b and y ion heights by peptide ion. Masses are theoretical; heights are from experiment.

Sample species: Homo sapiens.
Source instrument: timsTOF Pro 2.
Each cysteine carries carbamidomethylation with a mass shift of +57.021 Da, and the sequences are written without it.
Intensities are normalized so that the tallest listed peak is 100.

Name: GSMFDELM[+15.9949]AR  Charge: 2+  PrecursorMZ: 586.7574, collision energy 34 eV
393.191: 26% y3
423.170: 32% b4
506.276: 64% y4
635.318: 41% y5
750.345: 100% y6
897.413: 83% y7
1028.454: 74% y8

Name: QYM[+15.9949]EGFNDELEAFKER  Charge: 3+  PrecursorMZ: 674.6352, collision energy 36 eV
432.257: 33% y3
446.748: 98% y7^2
511.269: 70% y8^2
579.325: 46% y4
650.362: 100% y5
727.849: 78% y12^2
779.405: 37% y6
792.370: 54% y13^2
892.489: 74% y7
1001.367: 24% b8

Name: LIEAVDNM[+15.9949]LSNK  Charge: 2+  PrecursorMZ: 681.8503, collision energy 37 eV
261.156: 80% y2
348.188: 56% y3
356.218: 83% b3
427.255: 26% b4
461.272: 53% y4
526.324: 58% b5
608.307: 37% y5
641.350: 75% b6
722.350: 36% y6
837.377: 100% y7
902.429: 19% b8
936.445: 43% y8
1007.483: 48% y9
1102.545: 44% b10
1136.525: 58% y10
1249.609: 43% y11

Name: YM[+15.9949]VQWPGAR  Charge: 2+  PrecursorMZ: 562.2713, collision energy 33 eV
400.230: 52% y4
410.174: 36% b3
538.233: 100% b4
586.310: 37% y5
714.368: 19% y6
813.437: 6% y7
878.387: 40% b7
949.424: 38% b8

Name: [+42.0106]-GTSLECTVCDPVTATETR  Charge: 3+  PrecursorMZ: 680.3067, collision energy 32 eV
690.276: 92% b6
791.324: 57% b7
819.859: 100% y14^2
876.401: 46% y15^2
890.392: 80% b8
919.917: 90% y16^2

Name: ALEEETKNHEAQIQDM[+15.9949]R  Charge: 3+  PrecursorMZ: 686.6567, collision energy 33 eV
322.154: 50% y2
443.214: 31% b4
526.754: 64% b9^2
565.240: 31% y4
572.256: 11% b5
572.264: 13% y9^2
591.275: 100% b10^2
626.794: 55% b11^2
673.304: 31% b6
678.324: 17% y5
690.823: 39% b12^2
743.857: 84% y12^2
747.365: 33% b13^2
801.399: 27% b7
806.383: 30% y6
808.378: 83% y13^2
811.394: 53% b14^2
868.908: 37% b15^2
872.900: 60% y14^2
877.420: 11% y7
915.442: 34% b8
937.421: 44% y15^2
942.426: 33% b16^2
1006.462: 43% y8
1052.501: 34% b9
1143.521: 38% y9
1181.543: 21% b10
1252.580: 6% b11
1257.564: 28% y10

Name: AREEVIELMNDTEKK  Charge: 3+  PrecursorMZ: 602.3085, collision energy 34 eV
486.231: 100% b4
585.299: 49% b5
620.325: 8% y5
698.383: 85% b6
734.368: 21% y6
827.426: 74% b7
865.408: 90% y7
940.510: 21% b8
1107.535: 61% y9

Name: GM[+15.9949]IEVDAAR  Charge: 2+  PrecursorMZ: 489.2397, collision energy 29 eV
246.156: 92% y2
432.220: 92% y4
531.289: 54% y5
660.331: 95% y6
773.415: 100% y7

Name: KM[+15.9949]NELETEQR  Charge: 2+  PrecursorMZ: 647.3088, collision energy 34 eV
303.178: 56% y2
519.223: 57% b4
533.268: 100% y4
632.307: 34% b5
662.310: 97% y5
775.394: 57% y6
904.437: 34% y7
1018.480: 35% y8
1165.515: 57% y9

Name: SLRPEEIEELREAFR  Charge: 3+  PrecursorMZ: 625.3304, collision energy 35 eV
201.123: 91% b2
322.187: 75% y2
396.230: 65% y6^2
460.751: 89% y7^2
525.272: 68% y8^2
583.320: 78% b5
678.368: 100% y5
712.362: 76% b6
759.383: 91% y12^2
776.902: 77% b13^2
825.446: 33% b7
850.436: 53% b14^2
954.489: 41% b8
1083.532: 53% b9

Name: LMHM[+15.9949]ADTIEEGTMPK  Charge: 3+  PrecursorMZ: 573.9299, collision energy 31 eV
244.166: 70% y2
358.149: 64% b6^2
375.206: 47% y3
465.215: 47% b8^2
529.226: 35% b4
533.275: 79% y5
600.263: 52% b5
662.318: 82% y6
715.290: 70% b6
791.360: 65% y7
816.338: 100% b7
904.444: 57% y8
929.422: 60% b8
1005.492: 44% y9
1058.464: 28% b9